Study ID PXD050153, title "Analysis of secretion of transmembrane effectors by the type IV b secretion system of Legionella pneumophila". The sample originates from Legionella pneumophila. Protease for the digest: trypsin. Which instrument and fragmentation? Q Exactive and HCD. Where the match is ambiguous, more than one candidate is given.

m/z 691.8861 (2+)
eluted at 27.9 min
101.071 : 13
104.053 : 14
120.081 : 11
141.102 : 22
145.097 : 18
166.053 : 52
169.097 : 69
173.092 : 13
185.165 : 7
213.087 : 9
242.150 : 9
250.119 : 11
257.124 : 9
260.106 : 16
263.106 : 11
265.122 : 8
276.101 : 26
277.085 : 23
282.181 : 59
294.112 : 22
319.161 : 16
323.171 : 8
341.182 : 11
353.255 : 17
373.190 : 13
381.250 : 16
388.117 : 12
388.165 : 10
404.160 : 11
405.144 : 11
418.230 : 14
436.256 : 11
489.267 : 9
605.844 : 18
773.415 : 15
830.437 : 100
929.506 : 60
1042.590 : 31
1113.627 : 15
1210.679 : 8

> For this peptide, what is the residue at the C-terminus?
That is lysine (K).

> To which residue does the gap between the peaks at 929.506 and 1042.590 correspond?
The gap amounts to 113.084; the matching residue is leucine or isoleucine (L/I) at residue mass 113.084.

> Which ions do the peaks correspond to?
| m/z | ion |
|---|---|
| 141.102 | int AP-CO |
| 145.097 | a_2+ |
| 169.097 | int AP |
| 173.092 | b_2+ |
| 242.150 | a_3+ |
| 282.181 | int PAL |
| 319.161 | y_3+ |
| 323.171 | b_4-H2O+ |
| 341.182 | b_4+ |
| 381.250 | int PALV |
| 418.230 | y_4+ |
| 436.256 | b_5-H2O+ |
| 489.267 | y_5+ |
| 605.844 | y_13++ |
| 773.415 | y_8+ |
| 830.437 | y_9+ |
| 929.506 | y_10+ |
| 1042.590 | y_11+ |
| 1113.627 | y_12+ |
| 1210.679 | y_13+ |

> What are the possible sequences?
TAPALVGGNLAVGDK
Probability: 99%
Alternatives: none

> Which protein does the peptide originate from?
Outer membrane protein assembly factor BamB (bamB, Q5X521), residues 320 to 334.